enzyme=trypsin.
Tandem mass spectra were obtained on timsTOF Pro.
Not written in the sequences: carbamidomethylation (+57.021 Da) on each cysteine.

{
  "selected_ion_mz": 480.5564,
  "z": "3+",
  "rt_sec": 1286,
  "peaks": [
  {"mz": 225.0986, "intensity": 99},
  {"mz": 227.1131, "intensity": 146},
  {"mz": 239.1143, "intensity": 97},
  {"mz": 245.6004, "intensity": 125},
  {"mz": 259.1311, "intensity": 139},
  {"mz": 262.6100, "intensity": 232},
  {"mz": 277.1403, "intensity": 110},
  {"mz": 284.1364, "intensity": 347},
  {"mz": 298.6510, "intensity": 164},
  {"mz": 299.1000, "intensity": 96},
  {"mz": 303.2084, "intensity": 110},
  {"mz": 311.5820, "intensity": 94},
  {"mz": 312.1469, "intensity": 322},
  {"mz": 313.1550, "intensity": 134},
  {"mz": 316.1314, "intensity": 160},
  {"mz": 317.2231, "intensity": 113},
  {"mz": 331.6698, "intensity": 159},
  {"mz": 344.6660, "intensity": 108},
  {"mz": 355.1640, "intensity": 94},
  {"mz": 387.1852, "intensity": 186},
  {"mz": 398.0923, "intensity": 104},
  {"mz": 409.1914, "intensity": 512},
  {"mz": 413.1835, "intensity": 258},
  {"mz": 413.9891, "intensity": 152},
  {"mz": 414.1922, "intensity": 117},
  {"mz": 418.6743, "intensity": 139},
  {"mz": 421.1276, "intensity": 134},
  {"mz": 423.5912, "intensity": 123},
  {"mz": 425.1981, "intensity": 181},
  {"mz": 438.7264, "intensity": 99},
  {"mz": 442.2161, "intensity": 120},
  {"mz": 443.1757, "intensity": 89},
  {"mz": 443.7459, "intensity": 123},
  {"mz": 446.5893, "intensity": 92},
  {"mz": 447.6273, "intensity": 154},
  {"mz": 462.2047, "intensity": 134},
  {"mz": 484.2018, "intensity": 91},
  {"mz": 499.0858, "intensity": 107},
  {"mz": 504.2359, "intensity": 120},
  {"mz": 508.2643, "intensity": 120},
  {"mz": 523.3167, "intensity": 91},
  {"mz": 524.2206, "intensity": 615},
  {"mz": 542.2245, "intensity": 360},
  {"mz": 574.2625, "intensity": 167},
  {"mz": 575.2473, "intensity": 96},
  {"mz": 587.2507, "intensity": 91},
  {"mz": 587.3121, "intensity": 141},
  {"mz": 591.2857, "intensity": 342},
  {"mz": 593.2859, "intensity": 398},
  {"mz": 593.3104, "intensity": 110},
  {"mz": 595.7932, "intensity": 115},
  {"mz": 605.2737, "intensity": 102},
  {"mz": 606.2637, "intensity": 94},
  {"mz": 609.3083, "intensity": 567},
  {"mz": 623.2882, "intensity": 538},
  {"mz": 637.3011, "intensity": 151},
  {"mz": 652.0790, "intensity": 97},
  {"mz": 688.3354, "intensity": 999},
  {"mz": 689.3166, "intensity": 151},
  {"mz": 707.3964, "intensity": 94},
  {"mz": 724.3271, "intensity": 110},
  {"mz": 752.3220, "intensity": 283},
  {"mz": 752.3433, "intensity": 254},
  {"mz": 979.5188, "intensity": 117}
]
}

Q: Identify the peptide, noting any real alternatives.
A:
* DHRDVEPWEEK | confident

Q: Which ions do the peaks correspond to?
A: a2+ = 225.0986, y2-NH3+ = 259.1311, b4++ = 262.6100, b5++ = 312.1469, y5++ = 344.6660, y3-H2O+ = 387.1852, b3+ = 409.1914, int EPW = 413.1835, b7++ = 425.1981, y10+++ = 442.2161, int HRDV = 508.2643, b4+ = 524.2206, int EPWE = 542.2245, y4+ = 591.2857, b5-H2O+ = 605.2737, b5-NH3+ = 606.2637, b5+ = 623.2882, y5+ = 688.3354, b6+ = 752.3220